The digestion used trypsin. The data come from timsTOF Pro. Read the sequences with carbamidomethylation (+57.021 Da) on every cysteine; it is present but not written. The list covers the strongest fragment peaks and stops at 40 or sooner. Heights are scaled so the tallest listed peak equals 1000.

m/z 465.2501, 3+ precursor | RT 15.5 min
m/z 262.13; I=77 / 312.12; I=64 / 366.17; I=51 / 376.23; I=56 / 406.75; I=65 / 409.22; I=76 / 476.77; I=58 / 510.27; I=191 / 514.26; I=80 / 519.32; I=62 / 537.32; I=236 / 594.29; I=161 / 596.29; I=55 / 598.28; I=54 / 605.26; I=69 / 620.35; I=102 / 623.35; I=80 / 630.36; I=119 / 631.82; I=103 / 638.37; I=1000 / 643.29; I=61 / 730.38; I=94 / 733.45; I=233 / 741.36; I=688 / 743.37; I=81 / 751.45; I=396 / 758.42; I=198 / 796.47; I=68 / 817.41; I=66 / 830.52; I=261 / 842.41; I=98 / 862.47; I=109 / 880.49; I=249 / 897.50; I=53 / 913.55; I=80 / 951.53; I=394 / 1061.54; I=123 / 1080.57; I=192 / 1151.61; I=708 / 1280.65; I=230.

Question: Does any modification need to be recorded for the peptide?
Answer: None to report.

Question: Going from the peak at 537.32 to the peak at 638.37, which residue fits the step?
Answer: Gap of 101.05 observed, consistent with residue mass 101.05 for threonine (T).

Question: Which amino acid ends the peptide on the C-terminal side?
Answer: Lysine (K).

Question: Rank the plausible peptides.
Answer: LEAEAEITAYRK [confident]

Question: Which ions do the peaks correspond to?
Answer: y6++ at 376.23; b5 at 514.26; y4 at 537.32; y5-H2O at 620.35; y11-H2O++ at 631.82; y5 at 638.37; b6 at 643.29; y6 at 751.45; y7-H2O at 862.47; y7 at 880.49; y8 at 951.53; y9 at 1080.57; y10 at 1151.61; y11 at 1280.65